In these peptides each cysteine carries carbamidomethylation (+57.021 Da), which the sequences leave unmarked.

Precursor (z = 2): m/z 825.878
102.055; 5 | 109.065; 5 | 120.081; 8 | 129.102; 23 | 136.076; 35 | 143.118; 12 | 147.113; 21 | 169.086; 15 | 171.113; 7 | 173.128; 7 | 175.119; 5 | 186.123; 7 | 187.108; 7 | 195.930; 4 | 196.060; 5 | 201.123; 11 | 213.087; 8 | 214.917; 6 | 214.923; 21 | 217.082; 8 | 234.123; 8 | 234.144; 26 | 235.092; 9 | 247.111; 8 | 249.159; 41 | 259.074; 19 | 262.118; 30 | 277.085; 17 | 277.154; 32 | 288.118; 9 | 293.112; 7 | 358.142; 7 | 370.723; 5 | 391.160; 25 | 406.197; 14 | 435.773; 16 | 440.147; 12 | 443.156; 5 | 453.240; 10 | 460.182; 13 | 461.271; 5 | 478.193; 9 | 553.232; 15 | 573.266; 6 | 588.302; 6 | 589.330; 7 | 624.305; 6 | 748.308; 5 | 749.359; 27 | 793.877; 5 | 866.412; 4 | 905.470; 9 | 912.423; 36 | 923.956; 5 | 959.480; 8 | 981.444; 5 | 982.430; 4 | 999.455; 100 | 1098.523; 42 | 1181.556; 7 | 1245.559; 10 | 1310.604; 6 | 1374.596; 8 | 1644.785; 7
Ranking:
#1 LYEM[+15.9949]VSYCQNISK 99%
Backbone bonds with an ion: 10 of 12 | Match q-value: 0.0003 | Source protein: ATP-dependent DNA helicase Q1 (RECQL, P46063) | Neutral mass: 1649.741 Da | Order not fixed by the main ion series: L1-Y2, N10-I11
Annotation: 147.113 = y1; 234.144 = y2; 461.271 = y4; 589.330 = y5; 749.359 = y6; 912.423 = y7; 999.455 = y8; 1098.523 = y9; 1245.559 = y10; 1374.596 = y11; 277.154 = b2; 406.197 = b3; 553.232 = b4; 129.102 = y1-H2O; 981.444 = y8-H2O; 982.430 = y8-NH3; 1181.556 = y10-CH4SO; 1310.604 = y11-CH4SO; 588.302 = b5-CH4SO; 249.159 = a2; 793.877 = p-CH4SO++; 173.128 = int(IS-CO); 187.108 = int(VS); 201.123 = int(IS); 247.111 = int(M[+15.9949]V); 259.074 = int(EM[+15.9949]-H2O); 277.085 = int(EM[+15.9949]); 293.112 = int(YE); 440.147 = int(YEM[+15.9949]); 102.055 = imm E; 136.076 = imm Y

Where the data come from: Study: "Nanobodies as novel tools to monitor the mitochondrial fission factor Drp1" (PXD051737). Sampled organism(s): Homo sapiens. Recorded for this sample: strain: U2OS; material: cell lysate pull-down (bound fraction); extract: nanotrap immunoprecipitation. Digestion of the proteins employed trypsin. MS used: Q Exactive HF. The software merged each recognised isotope cluster into one peak at charge 1.